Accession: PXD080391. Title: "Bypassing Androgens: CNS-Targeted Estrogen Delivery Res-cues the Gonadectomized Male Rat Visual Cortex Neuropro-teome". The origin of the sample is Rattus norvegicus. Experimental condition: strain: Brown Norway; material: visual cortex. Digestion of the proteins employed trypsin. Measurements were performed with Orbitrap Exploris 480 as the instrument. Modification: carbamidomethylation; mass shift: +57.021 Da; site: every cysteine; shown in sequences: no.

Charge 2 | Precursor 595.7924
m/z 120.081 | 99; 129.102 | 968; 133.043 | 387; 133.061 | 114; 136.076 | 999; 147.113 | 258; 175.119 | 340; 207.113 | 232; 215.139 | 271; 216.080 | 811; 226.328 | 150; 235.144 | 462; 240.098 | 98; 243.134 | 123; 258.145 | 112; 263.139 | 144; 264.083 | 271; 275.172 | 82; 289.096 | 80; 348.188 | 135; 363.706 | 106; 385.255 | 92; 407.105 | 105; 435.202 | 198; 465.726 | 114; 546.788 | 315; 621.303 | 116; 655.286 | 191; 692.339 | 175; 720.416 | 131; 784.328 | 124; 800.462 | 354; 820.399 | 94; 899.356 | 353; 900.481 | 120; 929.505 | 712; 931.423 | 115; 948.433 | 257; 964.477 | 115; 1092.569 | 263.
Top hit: LEQQACLSNK
Probability: 90%
Molecular formula: C48H83N15O18S; Matched intensity: 27%; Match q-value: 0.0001; Protein's organism: Rattus norvegicus; Observed mass: 1189.570 Da
Fragment ions: y1-H2O 129.102 | imm C(cam) 133.043 | y1 147.113 | a2 215.139 | b2 243.134 | y3 348.188 | y8-H2O^2 465.726 | y5 621.303 | y6 692.339 | y7 820.399 | y8-NH3 931.423
Probable second peptide in the scan: CMDEGYCQK/2 at m/z 595.72, with y2 275.172 | b3 407.105 | y3 435.202 | y5 655.286 | y6 784.328 | y7 899.356